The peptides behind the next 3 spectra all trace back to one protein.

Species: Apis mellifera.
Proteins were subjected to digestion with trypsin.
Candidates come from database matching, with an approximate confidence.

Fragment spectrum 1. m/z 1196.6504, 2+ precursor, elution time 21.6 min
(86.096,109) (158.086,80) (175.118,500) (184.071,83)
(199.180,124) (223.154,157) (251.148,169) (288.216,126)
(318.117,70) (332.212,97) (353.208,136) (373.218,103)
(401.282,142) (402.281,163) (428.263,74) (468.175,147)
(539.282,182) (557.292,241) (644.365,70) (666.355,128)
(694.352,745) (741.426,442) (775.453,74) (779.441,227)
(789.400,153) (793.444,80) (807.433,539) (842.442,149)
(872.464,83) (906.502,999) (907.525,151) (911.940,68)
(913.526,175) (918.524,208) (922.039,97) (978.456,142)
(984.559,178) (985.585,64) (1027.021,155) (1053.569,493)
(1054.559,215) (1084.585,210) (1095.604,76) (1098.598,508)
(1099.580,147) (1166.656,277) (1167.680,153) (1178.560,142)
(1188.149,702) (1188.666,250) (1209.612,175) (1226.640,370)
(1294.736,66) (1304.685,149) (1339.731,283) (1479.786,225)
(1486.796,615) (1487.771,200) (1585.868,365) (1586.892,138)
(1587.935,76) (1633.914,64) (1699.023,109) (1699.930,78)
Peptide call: IINSEHLVFIQGGAATPNELIR
P(correct): 0.99
Ions assigned: 86.096 imm. L/I | 158.086 y(1)-17 | 175.118 y(1) | 199.180 a(2) | 223.154 internal-HL-28 | 251.148 internal-HL | 401.282 y(3) | 428.263 b(4) | 539.282 b(5)-18 | 557.292 b(5) | 644.365 y(5) | 666.355 a(6) | 694.352 b(6) | 741.426 y(6) | 779.441 a(7) | 789.400 b(7)-18 | 793.444 y(15)^2+ | 807.433 b(7) | 906.502 b(8) | 913.526 y(8) | 918.524 y(17)^2+ | 984.559 y(9) | 1053.569 b(9) | 1054.559 b(9) isotope | 1098.598 y(11) | 1166.656 b(10) | 1188.149 prec-17^2+ | 1188.666 prec-17^2+ isotope | 1209.612 y(12)-17 | 1226.640 y(12) | 1294.736 b(11) | 1339.731 y(13) | 1479.786 b(14) | 1486.796 y(14) | 1585.868 y(15) | 1586.892 y(15) isotope | 1633.914 b(16)-18

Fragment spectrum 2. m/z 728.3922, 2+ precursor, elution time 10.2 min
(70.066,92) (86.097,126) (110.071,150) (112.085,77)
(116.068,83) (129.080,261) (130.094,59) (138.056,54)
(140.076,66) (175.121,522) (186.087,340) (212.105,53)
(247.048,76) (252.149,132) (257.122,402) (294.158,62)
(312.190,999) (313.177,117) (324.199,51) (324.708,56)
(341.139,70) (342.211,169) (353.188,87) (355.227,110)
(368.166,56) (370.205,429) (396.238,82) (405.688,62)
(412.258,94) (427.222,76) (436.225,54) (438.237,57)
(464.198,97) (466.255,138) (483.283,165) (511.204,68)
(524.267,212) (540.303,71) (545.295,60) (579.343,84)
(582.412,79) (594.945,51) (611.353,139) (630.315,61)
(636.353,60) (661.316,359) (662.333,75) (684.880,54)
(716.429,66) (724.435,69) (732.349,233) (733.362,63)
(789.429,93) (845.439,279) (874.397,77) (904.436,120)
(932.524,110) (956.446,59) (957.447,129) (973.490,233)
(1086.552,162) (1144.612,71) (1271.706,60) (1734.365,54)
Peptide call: ANALIQIAHPDHR
P(correct): 0.99
Ions assigned: 70.066 imm. P | 86.097 imm. L/I | 110.071 imm. H | 112.085 imm. R-17 | 175.121 y(1) | 186.087 b(2) | 257.122 b(3) | 342.211 a(4) | 353.188 b(4)-17 | 355.227 internal-LIQ | 370.205 b(4) | 412.258 internal-NALI | 466.255 b(5)-17 | 483.283 b(5) | 524.267 y(4) | 611.353 b(6) | 661.316 y(5) | 724.435 b(7) | 732.349 y(6) | 733.362 y(6) isotope | 845.439 y(7) | 932.524 b(9) | 956.446 y(8)-17 | 973.490 y(8) | 1086.552 y(9) | 1144.612 b(11)

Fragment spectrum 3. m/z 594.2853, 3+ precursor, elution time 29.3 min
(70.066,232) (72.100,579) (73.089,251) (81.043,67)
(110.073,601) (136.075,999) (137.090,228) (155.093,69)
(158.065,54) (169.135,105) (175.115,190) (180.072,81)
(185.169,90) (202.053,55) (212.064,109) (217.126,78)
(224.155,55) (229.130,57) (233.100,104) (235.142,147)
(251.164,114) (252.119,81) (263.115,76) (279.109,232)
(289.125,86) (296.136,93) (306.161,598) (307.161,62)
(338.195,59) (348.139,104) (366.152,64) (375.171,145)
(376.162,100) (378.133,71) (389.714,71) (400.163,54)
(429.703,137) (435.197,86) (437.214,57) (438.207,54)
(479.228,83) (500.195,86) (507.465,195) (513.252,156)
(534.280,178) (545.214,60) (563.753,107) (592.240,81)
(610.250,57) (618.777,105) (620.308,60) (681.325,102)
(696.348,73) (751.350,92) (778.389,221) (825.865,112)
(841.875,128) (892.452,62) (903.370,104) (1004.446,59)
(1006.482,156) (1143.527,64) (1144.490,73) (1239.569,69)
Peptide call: VYDFLHNNPFVEMR
P(correct): 0.99
Ions assigned: 70.066 imm. P | 110.073 imm. H | 136.075 imm. Y | 175.115 y(1) | 235.142 a(2) | 289.125 y(2)-17 | 306.161 y(2) | 307.161 y(2) isotope | 366.152 internal-HNN | 389.714 y(6)^2+ | 435.197 y(3) | 438.207 y(7)-17^2+ | 513.252 internal-DFLH | 534.280 y(4) | 563.753 y(9)-17^2+ | 620.308 b(5)-18 | 681.325 y(5) | 751.350 y(12)-17^2+ | 778.389 y(6) | 892.452 y(7) | 1006.482 y(8) | 1143.527 y(9) | 1239.569 y(10)-17

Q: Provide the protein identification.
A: Uncharacterized protein LOC409179 (409179, A0A7M7R3E7).

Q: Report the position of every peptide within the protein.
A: IINSEHLVFIQGGAATPNELIR (55-76), VYDFLHNNPFVEMR (314-327), ANALIQIAHPDHR (445-457).

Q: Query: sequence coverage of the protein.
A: Sequence coverage: 49/476 residues, 10%.